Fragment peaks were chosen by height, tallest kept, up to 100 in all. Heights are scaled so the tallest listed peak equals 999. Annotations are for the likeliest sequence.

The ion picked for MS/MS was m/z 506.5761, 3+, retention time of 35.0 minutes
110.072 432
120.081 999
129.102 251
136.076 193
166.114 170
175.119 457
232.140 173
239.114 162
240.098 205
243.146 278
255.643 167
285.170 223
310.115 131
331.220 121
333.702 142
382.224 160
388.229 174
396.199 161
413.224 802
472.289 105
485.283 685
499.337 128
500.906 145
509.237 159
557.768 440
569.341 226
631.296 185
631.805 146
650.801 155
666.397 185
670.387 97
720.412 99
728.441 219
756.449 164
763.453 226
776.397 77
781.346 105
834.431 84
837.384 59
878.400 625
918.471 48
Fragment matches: 120.081 = imm. F, 175.119 = y1, 557.768 = y9 2+, 240.098 = b2-NH3, 136.076 = imm. Y, 631.296 = y10 2+, 166.114 = y2 2+, 239.114 = b2-H2O, 509.237 = y8 2+, 331.220 = y2, 837.384 = y7-NH3
Proposed sequence: QQFPYGTSYDRR
How sure: highly likely
Other candidates: none
Modifications: none | Intensity explained: 32% | Backbone bonds with an ion: 5 of 11 | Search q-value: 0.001 | From protein: AT-rich interactive domain-containing protein 1B (Arid1b, E9Q4N7) | Residues: 1384-1395 | Species: Mus musculus
Probable co-eluting peptide: QRQPPLLGDHPAEYGEGR, charge 4, m/z 505.76; its peaks: 232.140 = y2, 413.224 = b3, 720.412 = b6, 781.346 = y7, 878.400 = y8

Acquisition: Sample: Mus musculus. The sample: material: nuclear extract; extract: GFP-trap immunoprecipitate. Enzyme: trypsin. For these measurements the instrument was Q Exactive HF-X and fragmentation was done by HCD.